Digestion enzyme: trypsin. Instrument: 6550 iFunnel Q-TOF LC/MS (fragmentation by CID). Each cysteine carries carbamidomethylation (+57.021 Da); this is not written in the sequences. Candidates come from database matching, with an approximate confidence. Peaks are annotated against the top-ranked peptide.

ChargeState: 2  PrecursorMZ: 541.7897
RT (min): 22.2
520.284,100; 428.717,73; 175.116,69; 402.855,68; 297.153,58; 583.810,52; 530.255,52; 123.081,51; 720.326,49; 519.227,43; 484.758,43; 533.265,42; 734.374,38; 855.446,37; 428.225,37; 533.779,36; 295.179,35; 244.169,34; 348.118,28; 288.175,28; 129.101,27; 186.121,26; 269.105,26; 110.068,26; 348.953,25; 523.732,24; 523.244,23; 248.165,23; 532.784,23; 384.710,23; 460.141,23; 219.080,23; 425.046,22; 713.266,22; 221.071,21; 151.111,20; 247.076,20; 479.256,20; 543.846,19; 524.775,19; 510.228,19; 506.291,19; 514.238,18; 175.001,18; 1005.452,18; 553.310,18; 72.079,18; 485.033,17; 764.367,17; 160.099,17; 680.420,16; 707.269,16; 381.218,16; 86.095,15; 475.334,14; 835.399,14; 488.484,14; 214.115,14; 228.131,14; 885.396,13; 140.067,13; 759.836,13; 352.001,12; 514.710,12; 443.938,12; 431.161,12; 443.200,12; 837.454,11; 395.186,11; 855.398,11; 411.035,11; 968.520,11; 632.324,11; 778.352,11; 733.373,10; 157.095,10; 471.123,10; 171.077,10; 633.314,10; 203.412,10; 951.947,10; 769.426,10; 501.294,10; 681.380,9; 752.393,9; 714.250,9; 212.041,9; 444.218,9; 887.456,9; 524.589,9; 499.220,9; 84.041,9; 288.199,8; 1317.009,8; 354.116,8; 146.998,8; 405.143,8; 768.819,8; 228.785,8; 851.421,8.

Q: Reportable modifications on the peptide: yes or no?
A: Yes, it carries carbamylation on the N-terminus.

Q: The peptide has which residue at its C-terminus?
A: Arginine, R.

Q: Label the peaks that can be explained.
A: y1 = 175.116 | y2 = 288.199 | y4 = 553.310 | y5 = 681.380 | y6++ = 384.710 | y7 = 855.446 | y7++ = 428.225 | y8 = 968.520 | y8++ = 484.758 | b2 = 228.131 | b5 = 530.255 | b3-H2O = 297.153 | b7-NH3 = 778.352 | p-H2O++ = 532.784 | p-NH3++ = 533.265 | imm(L/I) = 86.095 | imm(H) = 110.068

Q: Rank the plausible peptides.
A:
* [+43.0058]-ALSSQHQIR [85%]

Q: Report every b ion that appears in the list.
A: b2 and b5.

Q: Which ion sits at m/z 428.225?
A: The annotation at m/z 428.225 is y7++, which stands for the last 7 residues (SSQHQIR), charge 2+.